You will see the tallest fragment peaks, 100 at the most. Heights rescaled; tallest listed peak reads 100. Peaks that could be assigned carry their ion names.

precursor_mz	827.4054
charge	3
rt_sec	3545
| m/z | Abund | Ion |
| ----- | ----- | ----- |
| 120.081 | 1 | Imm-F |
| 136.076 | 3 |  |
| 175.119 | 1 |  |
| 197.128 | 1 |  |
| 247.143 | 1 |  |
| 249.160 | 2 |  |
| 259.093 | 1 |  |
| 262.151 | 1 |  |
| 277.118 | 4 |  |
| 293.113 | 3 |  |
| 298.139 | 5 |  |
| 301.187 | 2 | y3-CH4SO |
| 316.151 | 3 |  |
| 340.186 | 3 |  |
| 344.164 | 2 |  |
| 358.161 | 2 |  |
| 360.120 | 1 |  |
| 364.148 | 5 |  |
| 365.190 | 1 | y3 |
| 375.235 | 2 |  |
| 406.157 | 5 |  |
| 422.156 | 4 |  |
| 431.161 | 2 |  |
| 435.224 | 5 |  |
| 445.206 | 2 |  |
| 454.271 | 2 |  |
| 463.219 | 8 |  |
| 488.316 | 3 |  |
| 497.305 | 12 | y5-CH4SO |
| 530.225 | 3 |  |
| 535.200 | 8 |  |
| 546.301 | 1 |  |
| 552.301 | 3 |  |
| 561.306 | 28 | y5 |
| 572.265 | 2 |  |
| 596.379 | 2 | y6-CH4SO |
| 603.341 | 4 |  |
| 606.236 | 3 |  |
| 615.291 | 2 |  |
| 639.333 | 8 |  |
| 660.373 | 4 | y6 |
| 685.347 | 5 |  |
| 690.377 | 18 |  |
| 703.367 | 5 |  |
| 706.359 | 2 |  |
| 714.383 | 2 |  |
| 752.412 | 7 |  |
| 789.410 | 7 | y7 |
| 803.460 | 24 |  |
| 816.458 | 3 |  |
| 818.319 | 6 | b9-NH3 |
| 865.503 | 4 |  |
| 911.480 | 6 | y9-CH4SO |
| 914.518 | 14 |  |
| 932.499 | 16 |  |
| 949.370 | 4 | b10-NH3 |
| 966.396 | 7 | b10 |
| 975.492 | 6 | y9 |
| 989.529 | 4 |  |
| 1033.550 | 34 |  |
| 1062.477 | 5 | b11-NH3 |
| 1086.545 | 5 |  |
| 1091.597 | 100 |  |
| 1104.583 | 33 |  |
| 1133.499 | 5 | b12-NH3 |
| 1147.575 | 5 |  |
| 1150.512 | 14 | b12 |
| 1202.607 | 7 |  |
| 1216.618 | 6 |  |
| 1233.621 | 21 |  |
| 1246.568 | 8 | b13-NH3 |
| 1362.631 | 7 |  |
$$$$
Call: FGDTAANTGMLALLEDAEVPVM(+15.99)AK
Estimated probability: 90%
Runners-up: none close
Modified residues: oxidation on M22
Monoisotopic mass: 2479.1975 Da
Precursor mass error: -1.2 ppm
Matched intensity: 22%
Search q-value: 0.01
Source protein: Mitochondrial carrier protein (PPAR00522_LOCUS7748, A0A7S0UTU9)
Protein positions: 177-200
Neutral mass: 2479.194 Da
Order taken from the database: F1-M10, L11-A12, L13-E15, D16-A17, P20-V21, M22-K24

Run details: Taxonomy: Polytomella sp. SAG 198.80. Sample details: strain: SAG 198.80; material: cells; medium: HBP medium with butyrate (1 gC/L); time: exponential growth phase. The protein sample was treated with trypsin for digestion. Acquisition instrument: Q Exactive HF.